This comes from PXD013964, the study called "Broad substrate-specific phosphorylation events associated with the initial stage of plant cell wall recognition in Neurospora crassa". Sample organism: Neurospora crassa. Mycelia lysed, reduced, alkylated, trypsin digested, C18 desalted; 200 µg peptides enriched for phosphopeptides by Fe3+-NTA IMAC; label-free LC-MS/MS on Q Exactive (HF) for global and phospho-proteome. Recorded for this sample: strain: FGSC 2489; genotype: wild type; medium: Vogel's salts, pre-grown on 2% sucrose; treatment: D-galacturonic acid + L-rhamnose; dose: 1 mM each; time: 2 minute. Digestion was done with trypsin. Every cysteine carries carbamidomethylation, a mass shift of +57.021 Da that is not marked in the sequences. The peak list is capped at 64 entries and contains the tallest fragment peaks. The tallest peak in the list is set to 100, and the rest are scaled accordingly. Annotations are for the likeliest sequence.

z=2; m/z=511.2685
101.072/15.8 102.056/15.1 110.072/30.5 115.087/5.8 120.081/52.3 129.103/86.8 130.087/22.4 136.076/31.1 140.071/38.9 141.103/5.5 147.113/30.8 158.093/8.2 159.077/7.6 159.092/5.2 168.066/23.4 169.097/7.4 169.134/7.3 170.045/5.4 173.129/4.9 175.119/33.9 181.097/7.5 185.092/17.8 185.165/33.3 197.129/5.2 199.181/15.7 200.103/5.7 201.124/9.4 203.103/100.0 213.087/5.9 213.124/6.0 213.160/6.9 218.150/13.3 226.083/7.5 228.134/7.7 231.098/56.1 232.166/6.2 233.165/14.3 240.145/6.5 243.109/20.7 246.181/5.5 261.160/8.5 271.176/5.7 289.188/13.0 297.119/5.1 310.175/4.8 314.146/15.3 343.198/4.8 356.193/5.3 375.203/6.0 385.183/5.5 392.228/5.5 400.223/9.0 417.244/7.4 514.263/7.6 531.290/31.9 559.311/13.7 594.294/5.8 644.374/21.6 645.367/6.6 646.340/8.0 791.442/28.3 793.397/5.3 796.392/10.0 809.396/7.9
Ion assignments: 147.11 y1 +K; 218.15 y2 +A; 289.19 y3 +A; 417.24 y4 +Q; 531.29 y5 +N; 644.37 y6 +L; 791.44 y7 +F; 231.10 b2 +TE; 129.10 y1-H2O; 130.09 y1-NH3; 201.12 y2-NH3; 271.18 y3-H2O; 400.22 y4-NH3; 514.26 y5-NH3; 213.09 b2-H2O; 203.10 a2; 314.15 NQA internal; 356.19 LNQ internal; 375.20 FLN internal; 385.18 NQAA internal; 101.07 Q immonium; 102.06 E immonium; 120.08 F immonium
Candidate: TEFLNQAAK [confident, 99%]
Modified residues: none; Theoretical neutral mass: 1020.5240 Da; Precursor error: -1.5 ppm; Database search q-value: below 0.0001; Protein: Mitochondrial aspartate-glutamate transporter AGC1 (NCU01241, Q1K816); Measured neutral mass: 1020.522 Da; Order not fixed by the main ion series: T1-E2